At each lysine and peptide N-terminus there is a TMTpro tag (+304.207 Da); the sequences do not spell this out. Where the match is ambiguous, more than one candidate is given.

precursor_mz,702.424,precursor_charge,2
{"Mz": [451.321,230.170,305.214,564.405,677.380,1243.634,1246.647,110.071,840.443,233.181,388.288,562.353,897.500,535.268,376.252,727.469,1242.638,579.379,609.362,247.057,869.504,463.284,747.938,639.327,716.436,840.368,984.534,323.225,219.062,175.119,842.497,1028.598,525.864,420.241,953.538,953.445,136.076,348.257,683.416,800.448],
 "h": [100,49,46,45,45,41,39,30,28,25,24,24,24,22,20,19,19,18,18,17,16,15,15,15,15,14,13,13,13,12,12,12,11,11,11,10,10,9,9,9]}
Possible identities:
1. ASVDYIK	0.99
Modified residues: only the fixed ones
Elemental formula: C52[13C]14H108N10[15N]4O18
Monoisotopic mass: 1402.8317 Da
Explained intensity: 43%
Backbone bonds with an ion: 6 of 6
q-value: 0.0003
Protein: Transcription factor EC (Tfec, Q9WTW4)
Location: 155-161
Residues whose order the peaks leave open: none
Assigned peaks: {"imm. Y": 136.08, "tag ion": 305.21, "a1+": 348.26, "b1+": 376.25, "y1+": 451.32, "b2+": 463.28, "b3+": 562.35, "y2+": 564.41, "b4+": 677.38, "y3+": 727.47, "b5+": 840.44, "y4+": 842.50, "y6+": 1028.60}

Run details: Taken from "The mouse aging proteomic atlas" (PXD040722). This one is from Mus musculus. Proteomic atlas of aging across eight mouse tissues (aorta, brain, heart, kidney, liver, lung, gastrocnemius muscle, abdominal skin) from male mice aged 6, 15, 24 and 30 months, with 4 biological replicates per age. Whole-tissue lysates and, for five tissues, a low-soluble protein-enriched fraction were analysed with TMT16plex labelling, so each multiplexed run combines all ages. The sample: strain: C57BL/6J; genotype: wild type; mixed in run: ages 6, 15, 24 and 30 months. Digestion was done with trypsin. Mass spectrometer used: Orbitrap Fusion Lumos.